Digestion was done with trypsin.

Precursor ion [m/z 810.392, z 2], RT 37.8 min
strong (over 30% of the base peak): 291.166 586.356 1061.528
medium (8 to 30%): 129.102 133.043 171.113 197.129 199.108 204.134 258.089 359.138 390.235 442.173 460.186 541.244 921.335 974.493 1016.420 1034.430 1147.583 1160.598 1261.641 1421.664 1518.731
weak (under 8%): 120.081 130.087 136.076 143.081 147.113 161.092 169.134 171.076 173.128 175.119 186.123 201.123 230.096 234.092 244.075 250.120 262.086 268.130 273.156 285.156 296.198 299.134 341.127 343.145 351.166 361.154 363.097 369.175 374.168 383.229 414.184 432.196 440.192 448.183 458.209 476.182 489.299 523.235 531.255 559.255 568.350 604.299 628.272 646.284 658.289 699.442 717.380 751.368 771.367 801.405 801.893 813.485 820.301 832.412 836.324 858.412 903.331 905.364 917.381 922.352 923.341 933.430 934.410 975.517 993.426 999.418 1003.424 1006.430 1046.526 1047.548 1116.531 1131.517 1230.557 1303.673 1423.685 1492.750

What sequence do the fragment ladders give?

The neutral mass of the precursor (m/z 810.392, 2+) is 1618.769 Da.

y series (read from the C-terminus; start 19.018, water plus a proton):
y1 147.113: +128.095 = K
y2 204.134: +57.021 = G
y3 291.166: +87.032 = S
y4 390.235: +99.069 = V
y5 489.299: +99.064 = V
y6 586.356: +97.057 = P
y7 699.442: +113.086 = L/I
y9 974.493: +275.051 = a gap, perhaps C(+57.02) + D
y10 1061.528: +87.035 = S
y11 1160.598: +99.070 = V
y12 1261.641: +101.043 = T
y13 1421.664: +160.023 = C(+57.02)
y14 1518.731: +97.067 = P
MH+ exceeds the last y ion by 101.05, corresponding to T

The b ions, taken from the N-terminus, build up from a proton (1.007):
b2 199.108: +198.101 = a gap, perhaps P + T
b3 359.138: +160.030 = C(+57.02)
b4 460.186: +101.048 = T
b5 559.255: +99.069 = V
b6 646.284: +87.029 = S
b8 921.335: +275.051 = a gap, perhaps C(+57.02) + D
b9 1034.430: +113.095 = L/I
b11 1230.557: +196.127 = a gap, perhaps P + V

Sequence with mass gaps: TPC[+57.0215]TVS[gap 275.051]LPVVSGK. L = Leu or Ile.

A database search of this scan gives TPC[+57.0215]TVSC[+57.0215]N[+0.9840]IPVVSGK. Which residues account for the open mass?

C[+57.0215]N[+0.9840] accounts for the 275.051 gap (calc. 275.058).
The peptide's calculated mass is 1618.769 Da.

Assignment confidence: 0.99
Explained peaks: {"129.102": "y1-H2O", "130.087": "y1-NH3", "133.043": "C(cam) immonium", "147.113": "y1", "169.134": "PV-CO internal", "171.113": "a2", "173.128": "TV-CO internal", "186.123": "y2-H2O", "197.129": "PV internal", "199.108": "b2", "201.123": "TV internal", "204.134": "y2", "230.096": "PC[+57.0215]-CO internal", "234.092": "C[+57.0215]T-CO internal", "244.075": "C[+57.0215]T-H2O internal", "258.089": "PC[+57.0215] internal", "262.086": "C[+57.0215]T internal", "273.156": "y3-H2O", "291.166": "y3", "296.198": "PVV internal", "341.127": "b3-H2O", "343.145": "C[+57.0215]TV-H2O internal", "359.138": "b3", "361.154": "C[+57.0215]TV internal", "363.097": "SC[+57.0215]N[+0.9840] internal", "383.229": "PVVS internal", "390.235": "y4", "442.173": "b4-H2O", "448.183": "C[+57.0215]TVS internal", "458.209": "PC[+57.0215]TV internal", "460.186": "b4", "476.182": "SC[+57.0215]N[+0.9840]I internal", "489.299": "y5", "531.255": "a5", "541.244": "b5-H2O", "559.255": "b5", "568.350": "y6-H2O", "586.356": "y6", "628.272": "b6-H2O", "646.284": "b6", "699.442": "y7", "903.331": "b8-H2O", "921.335": "b8", "974.493": "y9", "1006.430": "a9", "1016.420": "b9-H2O", "1034.430": "b9", "1061.528": "y10", "1160.598": "y11", "1230.557": "b11", "1261.641": "y12", "1421.664": "y13", "1518.731": "y14"}